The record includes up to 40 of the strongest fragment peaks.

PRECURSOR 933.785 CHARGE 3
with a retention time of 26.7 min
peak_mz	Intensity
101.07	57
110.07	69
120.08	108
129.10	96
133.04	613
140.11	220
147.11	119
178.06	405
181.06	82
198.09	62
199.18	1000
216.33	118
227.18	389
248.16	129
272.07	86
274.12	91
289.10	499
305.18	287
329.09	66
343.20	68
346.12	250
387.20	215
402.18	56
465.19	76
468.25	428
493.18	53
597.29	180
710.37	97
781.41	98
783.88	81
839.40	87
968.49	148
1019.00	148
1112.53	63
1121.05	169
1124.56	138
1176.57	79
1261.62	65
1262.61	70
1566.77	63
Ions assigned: 147.11 (y1+ +K) | 248.16 (y2+ +T) | 305.18 (y3+ +G) | 468.25 (y4+ +Y) | 597.29 (y5+ +E) | 710.37 (y6+ +L) | 781.41 (y7+ +A) | 1124.56 (y10+ +SQQ) | 1261.62 (y11+ +H) | 1566.77 (y14+ +GTF) | 783.88 (y14++) | 227.18 (b2+ +II) | 387.20 (b3+ +C[Carbamidomethyl]) | 129.10 (y1-H2O+) | 839.40 (y15-NH3++) | 199.18 (a2+) | 274.12 (int IC[Carbamidomethyl]) | 289.10 (int C[Carbamidomethyl]Q) | 346.12 (int C[Carbamidomethyl]QG) | 402.18 (int IC[Carbamidomethyl]Q) | 493.18 (int C[Carbamidomethyl]QGF) | 101.07 (immonium Q) | 110.07 (immonium H) | 120.08 (immonium F) | 133.04 (immonium C(cam))
Call: IIC[Carbamidomethyl]QGFTGK[Succinyl]QGTFHSQQALEYGTK (confidence 99%)
Intensity explained: 74%
Backbone bonds with an ion: 12 of 23
From protein: Succinate--CoA ligase [ADP/GDP-forming] subunit alpha, mitochondrial (Suclg1, Q9WUM5)
Location: 58-81
Taxon: Mus musculus

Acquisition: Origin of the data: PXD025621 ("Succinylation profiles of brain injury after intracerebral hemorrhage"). The sample was obtained from Mus musculus. The sample: strain: C57BL/6; material: brain tissue; treatment: sham (saline injection); time: 3 days after surgery; extract: succinyllysine-enriched peptides. Digestion of the proteins employed trypsin. Mass spectrometer Q Exactive HF, fragmentation HCD.